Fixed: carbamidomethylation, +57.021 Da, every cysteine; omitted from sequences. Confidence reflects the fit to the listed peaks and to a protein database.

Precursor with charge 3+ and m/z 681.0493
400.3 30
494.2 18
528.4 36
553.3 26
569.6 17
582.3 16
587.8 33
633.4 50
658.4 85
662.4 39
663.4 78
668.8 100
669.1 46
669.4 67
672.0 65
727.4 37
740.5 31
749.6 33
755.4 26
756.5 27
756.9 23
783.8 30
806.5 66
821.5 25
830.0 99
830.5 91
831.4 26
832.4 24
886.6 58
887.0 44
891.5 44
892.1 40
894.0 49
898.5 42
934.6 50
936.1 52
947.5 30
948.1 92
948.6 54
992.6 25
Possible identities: {"GLVLGNLVGLIDADYQGPVK": "90%"}
Modified residues: none; Calculated monoisotopic mass: 2040.1255 Da; Bonds covered: 9 of 19; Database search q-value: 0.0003; Measured neutral mass: 2040.126 Da
Marked peaks: 400.3 is y4 | 528.4 is y5 | 553.3 is y10++ | 806.5 is y7 | 830.0 is y16++ | 886.6 is y17++ | 898.5 is b18++ | 936.1 is y18++ | 948.1 is b19++ | 992.6 is y9 or y19++

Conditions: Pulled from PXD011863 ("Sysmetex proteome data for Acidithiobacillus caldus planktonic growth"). The sample is from Acidithiobacillus caldus. Conditions of this sample: material: planktonic cells. Digestion was done with trypsin. Spectra were acquired on LTQ Orbitrap Elite. The fragment scans are low resolution (about ±0.5 m/z).